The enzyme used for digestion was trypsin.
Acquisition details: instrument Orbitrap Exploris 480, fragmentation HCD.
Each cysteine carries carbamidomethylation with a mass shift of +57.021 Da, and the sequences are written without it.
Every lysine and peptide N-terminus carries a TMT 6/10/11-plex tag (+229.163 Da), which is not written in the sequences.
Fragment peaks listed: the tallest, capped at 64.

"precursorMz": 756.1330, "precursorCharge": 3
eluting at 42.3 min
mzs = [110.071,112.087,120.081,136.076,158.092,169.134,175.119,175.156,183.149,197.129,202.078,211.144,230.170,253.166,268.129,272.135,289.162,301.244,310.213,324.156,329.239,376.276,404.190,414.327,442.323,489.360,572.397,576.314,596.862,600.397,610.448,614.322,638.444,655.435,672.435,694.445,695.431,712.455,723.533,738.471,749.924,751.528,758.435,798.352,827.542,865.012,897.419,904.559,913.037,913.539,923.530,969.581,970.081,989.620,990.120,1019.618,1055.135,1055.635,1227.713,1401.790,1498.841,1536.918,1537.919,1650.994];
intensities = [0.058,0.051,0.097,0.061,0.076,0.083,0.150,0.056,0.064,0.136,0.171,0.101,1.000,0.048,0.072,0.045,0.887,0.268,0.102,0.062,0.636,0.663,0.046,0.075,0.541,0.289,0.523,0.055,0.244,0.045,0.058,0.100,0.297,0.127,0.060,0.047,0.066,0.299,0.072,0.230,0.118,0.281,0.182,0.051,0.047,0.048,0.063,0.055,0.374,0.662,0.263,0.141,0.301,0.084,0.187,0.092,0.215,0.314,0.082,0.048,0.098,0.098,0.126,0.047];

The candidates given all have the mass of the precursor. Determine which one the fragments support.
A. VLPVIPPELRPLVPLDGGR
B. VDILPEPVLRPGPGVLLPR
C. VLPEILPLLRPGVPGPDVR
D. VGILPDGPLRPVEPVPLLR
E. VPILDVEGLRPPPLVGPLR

Answer: A

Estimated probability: 0.99
Peak annotations:
m/z 112.087: imm(R-NH3)
m/z 158.092: y1-NH3
m/z 169.134: int(PV-CO)
m/z 175.119: y1
m/z 183.149: int(LP-CO)
m/z 197.129: int(PV)
m/z 211.144: int(LP)
m/z 230.170: cleaved tag
m/z 272.135: y3-NH3
m/z 289.162: y3
m/z 301.244: a1
m/z 310.213: int(LPV)
m/z 324.156: int(PPE)
m/z 329.239: b1
m/z 404.190: y4
m/z 414.327: a2
m/z 442.323: b2
m/z 596.862: y11^2
m/z 610.448: a4
m/z 614.322: y6
m/z 638.444: b4
m/z 672.435: b10^2
m/z 723.533: a5
m/z 749.924: y14-NH3^2
m/z 751.528: b5
m/z 758.435: y14^2
m/z 913.037: y17^2
m/z 913.539: y17^2 M+1
m/z 923.530: y9
m/z 969.581: y18^2
m/z 970.081: y18^2 M+1
m/z 989.620: b16^2
m/z 990.120: b16^2 M+1
m/z 1401.790: y13-NH3
m/z 1498.841: y14-NH3